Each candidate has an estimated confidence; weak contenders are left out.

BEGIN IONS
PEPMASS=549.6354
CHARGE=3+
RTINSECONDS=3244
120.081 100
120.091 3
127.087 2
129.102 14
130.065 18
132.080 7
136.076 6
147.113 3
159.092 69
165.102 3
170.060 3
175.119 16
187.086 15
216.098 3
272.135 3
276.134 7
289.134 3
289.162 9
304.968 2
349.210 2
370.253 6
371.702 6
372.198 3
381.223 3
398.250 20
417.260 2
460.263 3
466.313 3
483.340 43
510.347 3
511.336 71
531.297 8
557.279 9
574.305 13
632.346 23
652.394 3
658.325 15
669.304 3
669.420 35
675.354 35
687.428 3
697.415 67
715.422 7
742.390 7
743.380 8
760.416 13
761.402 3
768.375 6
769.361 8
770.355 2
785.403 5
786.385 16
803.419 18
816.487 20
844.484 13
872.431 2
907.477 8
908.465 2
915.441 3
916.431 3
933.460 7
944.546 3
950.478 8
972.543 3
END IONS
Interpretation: RLGAIWFQTNK[+43.0058]NR 0.90
Mods: carbamylation on K11; Calculated mass: 1645.8801 Da; Share of listed intensity explained: 74%; Measured neutral mass: 1645.884 Da
Peaks accounted for: y1+ at 175.119, y2+ at 289.162, y3+ at 460.263, y4+ at 574.305, y5+ at 675.354, y6+ at 803.419, y7+ at 950.478, b4+ at 398.250, b5+ at 511.336, b6+ at 697.415, b6++ at 349.210, b7+ at 844.484, b8+ at 972.543, y2-NH3+ at 272.135, y4-NH3+ at 557.279, y5-NH3+ at 658.325, y6-H2O+ at 785.403, y6-NH3+ at 786.385, y7-NH3+ at 933.460, b2-NH3++ at 127.087, b4-NH3+ at 381.223, a5+ at 483.340, a6+ at 669.420, a7+ at 816.487, a8+ at 944.546, TN internal at 216.098, FQ internal at 276.134, imm(F) at 120.081, imm(W) at 159.092

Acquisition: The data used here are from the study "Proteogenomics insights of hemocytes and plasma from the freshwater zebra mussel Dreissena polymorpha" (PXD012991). Species of origin: Dreissena polymorpha. The proteins were cleaved with trypsin. Tandem mass spectra were obtained on Q Exactive.